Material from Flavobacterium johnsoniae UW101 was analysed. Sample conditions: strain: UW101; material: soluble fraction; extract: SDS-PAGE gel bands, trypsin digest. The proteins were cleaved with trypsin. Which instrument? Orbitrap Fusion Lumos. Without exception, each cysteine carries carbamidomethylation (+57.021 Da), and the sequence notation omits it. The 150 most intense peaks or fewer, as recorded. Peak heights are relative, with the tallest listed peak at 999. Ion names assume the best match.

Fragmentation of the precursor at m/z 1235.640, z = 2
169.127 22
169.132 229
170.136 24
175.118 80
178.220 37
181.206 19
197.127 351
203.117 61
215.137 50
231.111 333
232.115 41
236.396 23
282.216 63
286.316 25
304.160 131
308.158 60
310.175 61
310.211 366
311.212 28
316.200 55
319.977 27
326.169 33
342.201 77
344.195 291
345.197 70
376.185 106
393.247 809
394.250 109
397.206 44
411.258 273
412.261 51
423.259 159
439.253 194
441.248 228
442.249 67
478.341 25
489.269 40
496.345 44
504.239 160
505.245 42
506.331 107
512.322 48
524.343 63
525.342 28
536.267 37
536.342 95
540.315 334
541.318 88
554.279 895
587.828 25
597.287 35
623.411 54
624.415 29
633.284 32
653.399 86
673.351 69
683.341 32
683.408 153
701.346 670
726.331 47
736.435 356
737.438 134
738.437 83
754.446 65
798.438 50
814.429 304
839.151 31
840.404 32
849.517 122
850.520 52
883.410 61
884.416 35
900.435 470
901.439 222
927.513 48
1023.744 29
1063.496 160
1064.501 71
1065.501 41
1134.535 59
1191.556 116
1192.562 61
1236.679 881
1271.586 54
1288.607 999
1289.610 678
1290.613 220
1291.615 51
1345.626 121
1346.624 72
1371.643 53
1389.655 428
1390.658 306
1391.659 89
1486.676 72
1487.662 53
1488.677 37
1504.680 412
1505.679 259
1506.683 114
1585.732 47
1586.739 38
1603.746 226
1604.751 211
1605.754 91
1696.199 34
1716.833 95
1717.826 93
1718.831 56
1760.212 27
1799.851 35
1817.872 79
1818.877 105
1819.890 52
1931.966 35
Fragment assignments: 175.12 [y1 +R], 304.16 [y2 +E], 504.24 [y4 +AE], 633.28 [y5 +E], 900.44 [y8 +PGL], 1063.50 [y9 +Y], 1134.54 [y10 +A], 1191.56 [y11 +G], 1288.61 [y12 +P], 1389.66 [y13 +T], 1504.68 [y14 +D], 1603.75 [y15 +V], 1716.83 [y16 +L], 1817.87 [y17 +T], 231.11 [b2 +(+26)-FG], 344.20 [b3 +I], 441.25 [b4 +P], 540.32 [b5 +V], 653.40 [b6 +L], 754.45 [b7 +T], 883.41 [y8-NH3], 1271.59 [y12-NH3], 1371.64 [y13-H2O], 1486.68 [y14-H2O], 1585.73 [y15-H2O], 736.44 [b7-H2O], 849.52 [b8-H2O], 203.12 [a2], 316.20 [a3], 512.32 [a5], 169.13 [internal PV-CO], 197.13 [internal PV], 215.14 [internal LT], 310.21 [internal IPV], 397.21 [internal PGLE], 411.26 [internal PVLT], 524.34 [internal PVLTL], 597.29 [internal PGLEAE], 623.41 [internal PVLTLV], 170.14 [internal PV-CO M+1], 232.12 [b2 M+1], 311.21 [internal IPV M+1], 345.20 [b3 M+1], 412.26 [internal PVLT M+1], 442.25 [b4 M+1], 505.25 [y4 M+1], 525.34 [internal PVLTL M+1], 541.32 [b5 M+1], 624.42 [internal PVLTLV M+1], 737.44 [b7-H2O M+1], 738.44 [b7-H2O M+2], 850.52 [b8-H2O M+1], 884.42 [y8-NH3 M+1], 901.44 [y8 M+1], 1064.50 [y9 M+1], 1065.50 [y9 M+2], 1192.56 [y11 M+1], 1289.61 [y12 M+1], 1290.61 [y12 M+2], 1291.62 [y12 M+3], 1390.66 [y13 M+1], 1391.66 [y13 M+2], 1505.68 [y14 M+1], 1506.68 [y14 M+2], 1586.74 [y15-H2O M+1], 1604.75 [y15 M+1], 1605.75 [y15 M+2], 1717.83 [y16 M+1], 1718.83 [y16 M+2], 1818.88 [y17 M+1], 1819.89 [y17 M+2]
Match: (+26)-FGIPVLTLVDTPGAYPGLEAEER, good
Intensity explained: 65%
Bonds covered: 18 of 22
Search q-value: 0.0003
Source protein: Acetyl-coenzyme A carboxylase carboxyl transferase subunit alpha (accA, A5FNY7)
Protein positions: 149-171
Organism: Flavobacterium johnsoniae
Observed mass: 2469.265 Da
Stretches of unproven order: F1-G2, P16-L18, A20-E21